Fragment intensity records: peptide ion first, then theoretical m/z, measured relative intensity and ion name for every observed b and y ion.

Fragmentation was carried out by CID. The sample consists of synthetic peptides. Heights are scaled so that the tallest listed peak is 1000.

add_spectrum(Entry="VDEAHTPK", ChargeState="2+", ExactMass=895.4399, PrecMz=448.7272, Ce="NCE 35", data=[
    (147.1128, 154, "y1+"),
    (215.1026, 338, "b2+"),
    (244.1656, 174, "y2+"),
    (276.6243, 30, "b5++"),
    (277.1583, 30, "y5++"),
    (327.1481, 125, "b6++"),
    (341.6796, 382, "y6++"),
    (344.1452, 315, "b3+"),
    (345.2133, 421, "y3+"),
    (399.1931, 1000, "y7++"),
    (482.2722, 172, "y4+"),
    (552.2413, 455, "b5+"),
    (553.3093, 331, "y5+"),
    (653.2889, 505, "b6+"),
    (682.3519, 352, "y6+"),
    (750.3417, 141, "b7+"),
    (797.3788, 322, "y7+")
])

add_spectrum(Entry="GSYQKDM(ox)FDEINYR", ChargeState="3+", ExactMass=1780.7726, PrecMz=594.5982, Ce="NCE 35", data=[
    (169.5948, 1, "y2++"),
    (175.1190, 25, "y1+"),
    (226.6162, 13, "y3++"),
    (282.6425, 2, "b5++"),
    (283.1583, 37, "y4++"),
    (308.1241, 43, "b3+"),
    (338.1823, 158, "y2+"),
    (340.1559, 11, "b6++"),
    (347.6796, 41, "y5++"),
    (405.1931, 107, "y6++"),
    (413.6736, 55, "b7++"),
    (436.1827, 117, "b4+"),
    (452.2252, 914, "y3+"),
    (478.7273, 191, "y7++"),
    (487.2078, 184, "b8++"),
    (544.7213, 587, "b9++"),
    (552.2449, 122, "y8++"),
    (564.2776, 122, "b5+"),
    (565.3093, 794, "y4+"),
    (609.2426, 377, "b10++"),
    (609.7584, 377, "y9++"),
    (665.7846, 342, "b11++"),
    (673.8059, 792, "y10++"),
    (679.3046, 70, "b6+"),
    (694.3519, 660, "y5+"),
    (722.8061, 95, "b12++"),
    (737.8352, 966, "y11++"),
    (804.3378, 55, "b13++"),
    (809.3788, 461, "y6+"),
    (819.3669, 1000, "y12++"),
    (826.3400, 152, "b7+"),
    (956.4472, 114, "y7+"),
    (973.4084, 62, "b8+"),
    (1088.4353, 38, "b9+"),
    (1103.4827, 6, "y8+"),
    (1217.4779, 51, "b10+"),
    (1218.5095, 33, "y9+"),
    (1330.5620, 1, "b11+"),
    (1346.6045, 1, "y10+")
])

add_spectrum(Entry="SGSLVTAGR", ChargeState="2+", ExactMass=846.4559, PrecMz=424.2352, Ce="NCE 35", data=[
    (145.0608, 21, "b2+"),
    (175.1190, 15, "y1+"),
    (202.6162, 4, "y4++"),
    (232.0928, 176, "b3+"),
    (232.1404, 176, "y2+"),
    (252.1505, 2, "y5++"),
    (303.1775, 193, "y3+"),
    (345.1768, 242, "b4+"),
    (352.2085, 96, "y7++"),
    (380.7192, 10, "y8++"),
    (404.2252, 1000, "y4+"),
    (444.2453, 583, "b5+"),
    (503.2936, 691, "y5+"),
    (545.2930, 110, "b6+"),
    (616.3301, 202, "b7+"),
    (616.3777, 202, "y6+"),
    (673.3515, 11, "b8+"),
    (703.4097, 76, "y7+"),
    (760.4312, 3, "y8+")
])

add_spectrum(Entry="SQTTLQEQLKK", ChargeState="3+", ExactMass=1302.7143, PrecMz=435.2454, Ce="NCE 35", data=[
    (138.1075, 1, "y2++"),
    (147.1128, 8, "y1+"),
    (216.0979, 178, "b2+"),
    (258.6788, 8, "y4++"),
    (275.2078, 4, "y2+"),
    (317.1456, 17, "b3+"),
    (323.2001, 4, "y5++"),
    (387.2294, 10, "y6++"),
    (388.2918, 7, "y3+"),
    (418.1932, 109, "b4+"),
    (443.7715, 20, "y7++"),
    (494.2953, 183, "y8++"),
    (516.3504, 6, "y4+"),
    (531.2773, 3, "b5+"),
    (544.8192, 1000, "y9++"),
    (579.3117, 6, "b10++"),
    (608.8484, 26, "y10++"),
    (645.3930, 11, "y5+"),
    (659.3359, 2, "b6+"),
    (773.4516, 4, "y6+"),
    (788.3785, 1, "b7+"),
    (886.5356, 2, "y7+"),
    (916.4371, 1, "b8+"),
    (987.5833, 1, "y8+"),
    (1029.5211, 2, "b9+")
])

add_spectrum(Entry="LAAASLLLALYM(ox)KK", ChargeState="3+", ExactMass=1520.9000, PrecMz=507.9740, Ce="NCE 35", data=[
    (147.1128, 1, "y1+"),
    (185.1284, 66, "b2+"),
    (211.6252, 3, "y3++"),
    (256.1656, 10, "b3+"),
    (275.2078, 1, "y2+"),
    (293.1569, 1, "y4++"),
    (327.2027, 5, "b4+"),
    (349.6989, 1, "y5++"),
    (414.2347, 2, "b5+"),
    (422.2432, 2, "y3+"),
    (498.3015, 6, "y8++"),
    (527.3188, 1, "b6+"),
    (554.8436, 4, "y9++"),
    (585.3065, 3, "y4+"),
    (598.3596, 36, "y10++"),
    (633.8781, 67, "y11++"),
    (640.4028, 3, "b7+"),
    (669.3967, 1000, "y12++"),
    (698.3906, 1, "y5+"),
    (704.9153, 252, "y13++"),
    (753.4869, 1, "b8+"),
    (769.4277, 2, "y6+"),
    (824.5240, 1, "b9+"),
    (882.5117, 1, "y7+"),
    (995.5958, 1, "y8+")
])

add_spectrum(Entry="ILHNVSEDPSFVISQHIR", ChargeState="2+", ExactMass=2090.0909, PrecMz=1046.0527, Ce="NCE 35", data=[
    (288.2030, 1, "y2+"),
    (364.2343, 34, "b3+"),
    (425.2619, 21, "y3+"),
    (478.2773, 37, "b4+"),
    (503.2536, 1, "b9++"),
    (553.3205, 13, "y4+"),
    (577.3456, 130, "b5+"),
    (592.3328, 3, "y10++"),
    (620.3038, 1, "b11++"),
    (640.3525, 121, "y5+"),
    (649.8462, 1, "y11++"),
    (664.3777, 34, "b6+"),
    (714.3675, 1, "y12++"),
    (726.3801, 1, "b13++"),
    (753.4366, 99, "y6+"),
    (757.8835, 5, "y13++"),
    (769.8961, 1, "b14++"),
    (793.4203, 59, "b7+"),
    (807.4177, 6, "y14++"),
    (852.5050, 72, "y7+"),
    (864.4392, 25, "y15++"),
    (902.4548, 2, "b16++"),
    (908.4472, 543, "b8+"),
    (932.9686, 197, "y16++"),
    (958.9969, 2, "b17++"),
    (989.5107, 40, "y17++"),
    (999.5734, 32, "y8+"),
    (1086.6055, 17, "y9+"),
    (1092.5320, 9, "b10+"),
    (1183.6582, 1000, "y10+"),
    (1239.6005, 30, "b11+"),
    (1298.6852, 146, "y11+"),
    (1338.6688, 65, "b12+"),
    (1427.7278, 61, "y12+"),
    (1451.7529, 77, "b13+"),
    (1514.7598, 265, "y13+"),
    (1538.7849, 8, "b14+"),
    (1613.8282, 59, "y14+"),
    (1666.8435, 17, "b15+"),
    (1727.8711, 70, "y15+"),
    (1803.9025, 16, "b16+"),
    (1864.9301, 3, "y16+"),
    (1916.9865, 27, "b17+")
])

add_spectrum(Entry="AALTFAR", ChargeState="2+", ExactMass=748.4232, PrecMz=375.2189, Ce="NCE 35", data=[
    (143.0815, 292, "b2+"),
    (175.1190, 235, "y1+"),
    (246.1561, 90, "y2+"),
    (247.6397, 13, "y4++"),
    (256.1656, 346, "b3+"),
    (304.1818, 804, "y5++"),
    (357.2133, 382, "b4+"),
    (393.2245, 431, "y3+"),
    (494.2722, 902, "y4+"),
    (504.2816, 45, "b5+"),
    (575.3188, 32, "b6+"),
    (607.3562, 1000, "y5+"),
    (678.3933, 27, "y6+")
])

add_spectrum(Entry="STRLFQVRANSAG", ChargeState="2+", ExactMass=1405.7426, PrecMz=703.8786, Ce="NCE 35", data=[
    (234.1084, 13, "y3+"),
    (288.1484, 1, "y6++"),
    (345.1881, 269, "b3+"),
    (348.1514, 29, "y4+"),
    (367.2032, 20, "b6++"),
    (416.7374, 61, "b7++"),
    (419.1885, 13, "y5+"),
    (458.2722, 160, "b4+"),
    (475.2462, 41, "y9++"),
    (494.7880, 371, "b8++"),
    (530.3065, 167, "b9++"),
    (575.2896, 381, "y6+"),
    (587.3280, 279, "b10++"),
    (605.3406, 256, "b5+"),
    (609.8387, 406, "y11++"),
    (630.8440, 316, "b11++"),
    (660.3625, 217, "y12++"),
    (666.3625, 537, "b12++"),
    (674.3580, 476, "y7+"),
    (733.3992, 375, "b6+"),
    (802.4166, 466, "y8+"),
    (832.4676, 491, "b7+"),
    (949.4850, 875, "y9+"),
    (988.5687, 45, "b8+"),
    (1059.6058, 36, "b9+"),
    (1062.5691, 1000, "y10+"),
    (1173.6487, 3, "b10+")
])